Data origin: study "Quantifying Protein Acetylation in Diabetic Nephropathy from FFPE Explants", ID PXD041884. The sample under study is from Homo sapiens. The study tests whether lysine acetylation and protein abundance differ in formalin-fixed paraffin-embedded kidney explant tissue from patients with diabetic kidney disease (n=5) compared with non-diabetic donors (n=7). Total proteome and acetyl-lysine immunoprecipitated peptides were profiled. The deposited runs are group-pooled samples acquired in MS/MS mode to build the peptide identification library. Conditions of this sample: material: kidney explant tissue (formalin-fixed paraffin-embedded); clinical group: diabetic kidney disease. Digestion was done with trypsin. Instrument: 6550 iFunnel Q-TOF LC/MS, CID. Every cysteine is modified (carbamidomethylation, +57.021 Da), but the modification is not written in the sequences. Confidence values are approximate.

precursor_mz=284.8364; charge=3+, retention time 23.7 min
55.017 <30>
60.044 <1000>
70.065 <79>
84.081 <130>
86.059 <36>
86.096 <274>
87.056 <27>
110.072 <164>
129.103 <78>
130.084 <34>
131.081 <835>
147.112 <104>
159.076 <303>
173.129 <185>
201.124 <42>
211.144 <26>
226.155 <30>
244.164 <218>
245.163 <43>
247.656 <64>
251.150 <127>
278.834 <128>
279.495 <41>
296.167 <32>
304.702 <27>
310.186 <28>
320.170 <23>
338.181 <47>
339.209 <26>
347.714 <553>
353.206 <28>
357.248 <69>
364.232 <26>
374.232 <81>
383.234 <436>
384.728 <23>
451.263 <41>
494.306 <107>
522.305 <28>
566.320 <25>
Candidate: SASLHLPK, 0.99
Chemical formula: C38H65N11O11 | Calculated mass: 851.4865 Da | Precursor mass error: +1.0 ppm | Matched intensity: 94% | Bond coverage: 6 of 7 | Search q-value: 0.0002 | Protein's organism: Homo sapiens | Precursor neutral mass: 851.487 Da | Order not fixed by the main ion series: S3-L4
Ion assignments:
55.017 <30> [unassigned]
60.044 <1000> [a1+]
70.065 <79> [imm(P)]
84.081 <130> [imm(K-NH3)]
86.059 <36> [unassigned]
86.096 <274> [imm(L/I)]
87.056 <27> [unassigned]
110.072 <164> [imm(H)]
129.103 <78> [y1-H2O+]
130.084 <34> [y1-NH3+]
131.081 <835> [a2+]
147.112 <104> [y1+]
159.076 <303> [b2+]
173.129 <185> [int SL-CO]
201.124 <42> [int SL]
211.144 <26> [int LP]
226.155 <30> [y2-H2O+]
244.164 <218> [y2+]
245.163 <43> [unassigned]
247.656 <64> [y4++]
251.150 <127> [int LH]
278.834 <128> [precursor-H2O+++]
279.495 <41> [unassigned]
296.167 <32> [b6-H2O++]
304.702 <27> [unassigned]
310.186 <28> [unassigned]
320.170 <23> [int SLH-H2O]
338.181 <47> [int SLH]
339.209 <26> [unassigned]
347.714 <553> [y6++]
353.206 <28> [unassigned]
357.248 <69> [y3+]
364.232 <26> [int LHL]
374.232 <81> [y7-H2O++]
383.234 <436> [y7++]
384.728 <23> [unassigned]
451.263 <41> [int SLHL]
494.306 <107> [y4+]
522.305 <28> [unassigned]
566.320 <25> [unassigned]